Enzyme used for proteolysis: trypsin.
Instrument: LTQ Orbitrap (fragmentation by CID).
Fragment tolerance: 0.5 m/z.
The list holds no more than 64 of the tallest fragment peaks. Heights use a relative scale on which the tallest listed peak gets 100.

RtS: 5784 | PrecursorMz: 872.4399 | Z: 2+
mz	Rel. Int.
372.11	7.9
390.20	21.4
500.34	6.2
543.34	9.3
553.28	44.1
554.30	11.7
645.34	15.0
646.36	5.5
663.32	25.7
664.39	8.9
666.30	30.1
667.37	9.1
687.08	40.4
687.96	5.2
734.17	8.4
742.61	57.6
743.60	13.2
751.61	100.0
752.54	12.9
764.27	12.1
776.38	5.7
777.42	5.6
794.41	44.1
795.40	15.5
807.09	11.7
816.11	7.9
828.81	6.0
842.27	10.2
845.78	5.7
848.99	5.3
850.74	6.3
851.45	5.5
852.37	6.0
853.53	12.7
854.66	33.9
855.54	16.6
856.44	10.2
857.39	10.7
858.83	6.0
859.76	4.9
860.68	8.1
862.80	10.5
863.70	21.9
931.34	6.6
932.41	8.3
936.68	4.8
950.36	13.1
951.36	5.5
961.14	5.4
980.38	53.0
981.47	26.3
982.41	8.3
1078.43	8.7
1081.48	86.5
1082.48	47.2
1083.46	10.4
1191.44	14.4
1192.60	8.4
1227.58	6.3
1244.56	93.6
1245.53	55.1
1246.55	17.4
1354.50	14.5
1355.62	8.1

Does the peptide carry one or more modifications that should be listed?
No, none.

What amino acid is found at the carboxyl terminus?
That is arginine (R).

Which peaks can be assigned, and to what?
390.20 y3, 553.28 y4, 666.30 y5, 794.41 y6, 980.38 y7, 1081.48 y8, 1244.56 y9, 687.08 y10^2+, 751.61 y11^2+, 816.11 y12^2+, 500.34 b4, 663.32 b5, 764.27 b6, 950.36 b7, 1078.43 b8, 1191.44 b9, 776.38 y6-H2O, 1227.58 y9-NH3, 645.34 b5-H2O, 932.41 b7-H2O, 863.70 prec-H2O^2+, 554.30 y4 13C, 664.39 b5 13C, 667.37 y5 13C, 795.40 y6 13C, 951.36 b7 13C, 981.47 y7 13C, 1082.48 y8 13C, 1192.60 b9 13C, 1245.53 y9 13C

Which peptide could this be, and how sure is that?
{"IEEKYTWQIYSQR": 0.99}

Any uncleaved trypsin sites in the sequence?
1 (after K4).

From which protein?
Sucrose synthase (Sus1, Q9T0M9, Pisum sativum), residues 747 to 759 (not unique: other genes encoding it, 2).

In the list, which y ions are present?
y3, y4, y5, y6, y7, y8, y9, y10, y11 and y12.